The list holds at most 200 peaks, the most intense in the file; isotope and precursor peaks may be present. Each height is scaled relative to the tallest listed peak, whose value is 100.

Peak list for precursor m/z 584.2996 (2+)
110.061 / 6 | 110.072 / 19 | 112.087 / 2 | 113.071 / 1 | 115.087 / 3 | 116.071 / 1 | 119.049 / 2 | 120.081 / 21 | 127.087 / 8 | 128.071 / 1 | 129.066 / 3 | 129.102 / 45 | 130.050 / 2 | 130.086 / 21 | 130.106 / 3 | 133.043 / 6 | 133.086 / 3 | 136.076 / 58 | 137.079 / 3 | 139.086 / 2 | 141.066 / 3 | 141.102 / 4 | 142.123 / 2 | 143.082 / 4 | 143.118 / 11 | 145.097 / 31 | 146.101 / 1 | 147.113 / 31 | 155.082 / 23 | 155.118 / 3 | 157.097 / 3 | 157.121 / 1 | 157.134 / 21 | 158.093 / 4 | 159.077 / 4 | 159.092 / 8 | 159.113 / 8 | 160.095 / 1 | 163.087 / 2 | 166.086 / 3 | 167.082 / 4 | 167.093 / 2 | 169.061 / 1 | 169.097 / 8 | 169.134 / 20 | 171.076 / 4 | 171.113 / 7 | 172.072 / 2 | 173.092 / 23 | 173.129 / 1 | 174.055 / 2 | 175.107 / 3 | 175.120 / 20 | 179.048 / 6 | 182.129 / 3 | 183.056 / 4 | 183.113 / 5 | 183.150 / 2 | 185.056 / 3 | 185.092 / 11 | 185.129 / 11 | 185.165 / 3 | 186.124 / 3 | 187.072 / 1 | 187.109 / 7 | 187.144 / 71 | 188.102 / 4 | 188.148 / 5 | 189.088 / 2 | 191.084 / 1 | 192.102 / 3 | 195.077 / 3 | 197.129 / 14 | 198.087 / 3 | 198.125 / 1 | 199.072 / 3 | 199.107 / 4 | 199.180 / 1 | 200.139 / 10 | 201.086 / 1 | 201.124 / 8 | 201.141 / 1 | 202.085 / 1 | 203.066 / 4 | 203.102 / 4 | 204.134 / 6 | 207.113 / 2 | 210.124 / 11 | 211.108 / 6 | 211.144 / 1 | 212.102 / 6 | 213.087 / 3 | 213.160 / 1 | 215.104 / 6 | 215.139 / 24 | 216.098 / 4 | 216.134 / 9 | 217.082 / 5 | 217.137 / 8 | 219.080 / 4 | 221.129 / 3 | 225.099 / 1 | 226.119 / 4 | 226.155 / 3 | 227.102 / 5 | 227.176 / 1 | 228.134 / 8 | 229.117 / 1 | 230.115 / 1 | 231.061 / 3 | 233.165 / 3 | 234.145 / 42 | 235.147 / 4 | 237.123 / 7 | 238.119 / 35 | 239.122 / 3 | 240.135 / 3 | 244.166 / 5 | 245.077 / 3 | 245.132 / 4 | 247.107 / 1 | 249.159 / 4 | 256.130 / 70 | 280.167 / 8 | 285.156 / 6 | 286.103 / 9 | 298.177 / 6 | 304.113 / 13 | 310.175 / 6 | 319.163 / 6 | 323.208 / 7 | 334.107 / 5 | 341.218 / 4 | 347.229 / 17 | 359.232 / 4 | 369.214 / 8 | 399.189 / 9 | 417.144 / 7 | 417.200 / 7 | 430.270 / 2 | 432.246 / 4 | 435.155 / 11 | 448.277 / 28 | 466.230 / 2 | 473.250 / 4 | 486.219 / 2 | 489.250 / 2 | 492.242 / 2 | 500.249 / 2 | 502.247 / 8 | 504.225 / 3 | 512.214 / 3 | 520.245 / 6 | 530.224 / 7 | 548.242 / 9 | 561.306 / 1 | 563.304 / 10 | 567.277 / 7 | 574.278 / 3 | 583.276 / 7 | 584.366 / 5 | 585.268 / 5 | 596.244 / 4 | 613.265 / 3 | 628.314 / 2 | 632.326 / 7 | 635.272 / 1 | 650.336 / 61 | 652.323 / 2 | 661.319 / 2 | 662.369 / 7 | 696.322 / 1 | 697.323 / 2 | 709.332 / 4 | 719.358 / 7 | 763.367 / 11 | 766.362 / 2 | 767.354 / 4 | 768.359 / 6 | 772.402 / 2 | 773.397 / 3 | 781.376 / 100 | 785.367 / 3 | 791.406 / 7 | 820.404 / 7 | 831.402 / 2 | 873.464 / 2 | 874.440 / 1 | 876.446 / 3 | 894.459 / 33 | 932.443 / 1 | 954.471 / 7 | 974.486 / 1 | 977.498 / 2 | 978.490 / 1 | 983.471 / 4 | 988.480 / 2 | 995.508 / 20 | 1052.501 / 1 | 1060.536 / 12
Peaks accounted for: 147.113 y1, 234.145 y2, 347.229 y3, 448.277 y4, 563.304 y5, 650.336 y6, 781.376 y7, 894.459 y8, 995.508 y9, 173.092 b2, 129.102 y1-H2O, 130.086 y1-NH3, 216.134 y2-H2O, 430.270 y4-H2O, 632.326 y6-H2O, 763.367 y7-H2O, 876.446 y8-H2O, 977.498 y9-H2O, 978.490 y9-NH3, 489.250 y9-H2O^2+, 155.082 b2-H2O, 256.130 b3-H2O, 369.214 b4-H2O, 500.249 b5-H2O, 145.097 a2, 173.129 internal LS-CO, 175.107 internal TT-CO, 183.113 internal LS-H2O, 185.056 internal SD-H2O, 185.092 internal TT-H2O, 187.144 internal TL-CO, 189.088 internal DT-CO, 191.084 internal MS-CO, 197.129 internal TL-H2O, 199.072 internal DT-H2O, 201.124 internal LS, 203.066 internal SD, 203.102 internal TT, 215.139 internal TL, 217.082 internal DT, 217.137 internal LM-CO, 219.080 internal MS, 245.132 internal LM, 286.103 internal SDT-H2O, 304.113 internal SDT, 334.107 internal MSD, 417.200 internal SDTL, 435.155 internal MSDT, 130.106 y1-H2O iso1, 146.101 a2 iso1, 188.148 internal TL-CO iso1, 235.147 y2 iso1
Leading candidate: ATTLMSDTLSK, 99%
Mods: none; Precursor error: -0.5 ppm; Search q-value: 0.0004; Observed mass: 1166.585 Da; Residues whose order the peaks leave open: A1-T2

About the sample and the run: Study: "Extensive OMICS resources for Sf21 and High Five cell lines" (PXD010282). Species in the dataset: Spodoptera frugiperda and Trichoplusia ni. Experimental condition: strain: Sf21; material: cells; extract: tryptic peptides, high pH reversed-phase prefractionated; method: MaxQuant Andromeda peak list, HCD FTMS. The enzyme used for digestion was trypsin. Processing: isotope clusters collapsed and converted to charge 1; other peaks left as measured.